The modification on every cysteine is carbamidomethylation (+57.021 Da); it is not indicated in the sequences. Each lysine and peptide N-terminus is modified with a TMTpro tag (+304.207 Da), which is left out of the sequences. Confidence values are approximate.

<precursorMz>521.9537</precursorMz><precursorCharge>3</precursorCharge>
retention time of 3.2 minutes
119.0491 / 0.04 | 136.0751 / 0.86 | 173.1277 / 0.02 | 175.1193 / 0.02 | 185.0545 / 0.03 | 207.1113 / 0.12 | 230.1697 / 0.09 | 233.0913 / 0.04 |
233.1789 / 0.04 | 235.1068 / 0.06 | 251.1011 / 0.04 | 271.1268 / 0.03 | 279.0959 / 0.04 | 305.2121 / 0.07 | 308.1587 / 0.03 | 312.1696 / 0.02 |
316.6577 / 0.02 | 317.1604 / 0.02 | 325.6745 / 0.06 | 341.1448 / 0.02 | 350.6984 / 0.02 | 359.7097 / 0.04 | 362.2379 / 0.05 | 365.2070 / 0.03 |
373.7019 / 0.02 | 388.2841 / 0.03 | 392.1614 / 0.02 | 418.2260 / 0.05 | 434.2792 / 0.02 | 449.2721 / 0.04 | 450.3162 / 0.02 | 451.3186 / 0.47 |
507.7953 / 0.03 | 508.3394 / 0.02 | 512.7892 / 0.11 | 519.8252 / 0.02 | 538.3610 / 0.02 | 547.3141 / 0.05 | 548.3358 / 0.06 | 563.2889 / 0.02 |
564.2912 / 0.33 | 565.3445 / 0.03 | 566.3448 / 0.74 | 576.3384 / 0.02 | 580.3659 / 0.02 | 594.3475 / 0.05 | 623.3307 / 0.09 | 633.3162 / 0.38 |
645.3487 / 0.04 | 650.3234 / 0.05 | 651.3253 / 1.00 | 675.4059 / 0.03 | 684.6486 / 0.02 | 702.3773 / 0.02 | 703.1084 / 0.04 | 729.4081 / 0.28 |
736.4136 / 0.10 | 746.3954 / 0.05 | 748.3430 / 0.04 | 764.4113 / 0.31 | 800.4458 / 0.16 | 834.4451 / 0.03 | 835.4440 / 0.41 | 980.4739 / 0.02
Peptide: GSDSIAYDK (99%)
Modifications: only the fixed ones | Monoisotopic mass: 1562.8437 Da | Precursor error: -2.8 ppm | Intensity explained: 80% | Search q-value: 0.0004 | Protein: Alpha-adducin (ADD1, P35611) | Residues: 132-140 | Protein's organism: Homo sapiens | Measured neutral mass: 1562.839 Da
Interpreted peaks: 136.0751: immonium Y | 207.1113: internal-AY-CO | 235.1068: internal-AY | 251.1011: internal-YD-CO | 279.0959: internal-YD | 305.2121: tag ion | 362.2379: b1 | 365.2070: y3^2+ | 449.2721: b2 | 451.3186: y1 | 548.3358: y2-H2O | 564.2912: b3 | 566.3448: y2 | 623.3307: a4 | 633.3162: b4-H2O | 651.3253: b4 | 729.4081: y3 | 736.4136: a5 | 746.3954: b5-H2O | 764.4113: b5 | 800.4458: y4 | 835.4440: b6

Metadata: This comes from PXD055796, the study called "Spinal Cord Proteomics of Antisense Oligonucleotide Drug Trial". The specimen is from Homo sapiens. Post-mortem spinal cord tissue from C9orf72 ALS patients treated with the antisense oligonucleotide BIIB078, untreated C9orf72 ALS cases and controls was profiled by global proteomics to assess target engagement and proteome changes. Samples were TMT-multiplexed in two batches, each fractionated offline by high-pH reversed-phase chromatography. Sample conditions: run type: fraction series; material: spinal cord tissue; extract: high-pH reversed-phase peptide fraction; fraction: 62. Proteins were subjected to digestion with trypsin. Which instrument and fragmentation? Orbitrap Astral and HCD.